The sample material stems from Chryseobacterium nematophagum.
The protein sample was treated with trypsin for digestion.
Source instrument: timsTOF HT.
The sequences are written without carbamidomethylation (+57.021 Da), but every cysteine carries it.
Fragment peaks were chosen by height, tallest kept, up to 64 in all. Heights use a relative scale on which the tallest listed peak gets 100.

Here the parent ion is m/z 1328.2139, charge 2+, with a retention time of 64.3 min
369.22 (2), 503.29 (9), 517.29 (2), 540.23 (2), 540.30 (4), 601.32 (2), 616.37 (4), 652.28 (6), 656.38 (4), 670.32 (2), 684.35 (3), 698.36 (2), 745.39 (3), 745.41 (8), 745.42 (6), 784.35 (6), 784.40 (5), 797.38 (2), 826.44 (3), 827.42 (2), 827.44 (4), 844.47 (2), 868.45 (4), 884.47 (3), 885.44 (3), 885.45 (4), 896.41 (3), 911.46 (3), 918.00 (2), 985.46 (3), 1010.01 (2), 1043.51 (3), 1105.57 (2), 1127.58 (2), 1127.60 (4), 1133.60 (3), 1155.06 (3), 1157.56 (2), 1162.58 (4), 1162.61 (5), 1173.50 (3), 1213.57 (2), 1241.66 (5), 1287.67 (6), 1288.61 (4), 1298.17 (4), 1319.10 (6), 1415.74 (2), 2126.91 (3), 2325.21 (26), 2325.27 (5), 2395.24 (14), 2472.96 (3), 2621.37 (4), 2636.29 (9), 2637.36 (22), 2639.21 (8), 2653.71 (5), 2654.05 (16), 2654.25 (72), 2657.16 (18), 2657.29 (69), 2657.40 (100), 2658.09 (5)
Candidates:
  IFAPNLNDEILQTNDLVEIINEK | 90%
Molecular formula: C118H191N29O40; Calculated mass: 2654.3803 Da; Backbone bonds with an ion: 11 of 22; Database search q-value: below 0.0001; Organism: Chryseobacterium nematophagum; Precursor neutral mass: 2654.413 Da; Residues whose order the peaks leave open: I1-F2, P4-L6, N7-D8, E9-I10, T13-L16, I20-K23
Fragment assignments:
mz,ion
503.29,y4+
616.37,y5+
656.38,b6+
745.41,y6+
827.44,y7-NH3+
844.47,y7+
885.44,b8+
1105.57,y19-NH3++
1127.58,b10+
1162.61,y20++
1287.67,y11+
1415.74,y12+
2395.24,y21+